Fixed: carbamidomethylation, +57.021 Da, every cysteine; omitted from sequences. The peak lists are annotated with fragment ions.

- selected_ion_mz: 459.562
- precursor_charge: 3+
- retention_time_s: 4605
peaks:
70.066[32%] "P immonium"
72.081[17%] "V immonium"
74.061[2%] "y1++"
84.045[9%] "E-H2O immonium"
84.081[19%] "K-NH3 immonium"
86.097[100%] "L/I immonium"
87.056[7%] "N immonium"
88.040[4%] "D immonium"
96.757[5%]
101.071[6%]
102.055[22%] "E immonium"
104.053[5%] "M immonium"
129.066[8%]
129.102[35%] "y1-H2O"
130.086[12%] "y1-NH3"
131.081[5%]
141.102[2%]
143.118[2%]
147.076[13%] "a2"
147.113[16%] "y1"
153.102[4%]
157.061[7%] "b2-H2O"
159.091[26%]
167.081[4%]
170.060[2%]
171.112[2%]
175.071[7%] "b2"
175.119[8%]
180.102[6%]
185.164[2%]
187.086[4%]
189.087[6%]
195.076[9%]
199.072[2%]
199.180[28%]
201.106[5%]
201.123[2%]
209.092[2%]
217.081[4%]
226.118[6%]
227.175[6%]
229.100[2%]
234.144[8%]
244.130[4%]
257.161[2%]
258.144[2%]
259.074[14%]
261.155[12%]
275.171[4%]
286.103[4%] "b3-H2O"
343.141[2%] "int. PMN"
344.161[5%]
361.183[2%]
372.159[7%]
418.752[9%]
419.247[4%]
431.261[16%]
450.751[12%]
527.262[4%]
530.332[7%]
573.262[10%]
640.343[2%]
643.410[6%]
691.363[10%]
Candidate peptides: {"SSEPMNVDEIKK": "tentative"}

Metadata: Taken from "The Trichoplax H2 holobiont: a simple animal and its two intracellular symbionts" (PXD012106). The analysed material came from Trichoplax sp. H2. The sample: material: whole animals. The peptides result from digestion with trypsin. Acquisition details: instrument Q Exactive, fragmentation HCD.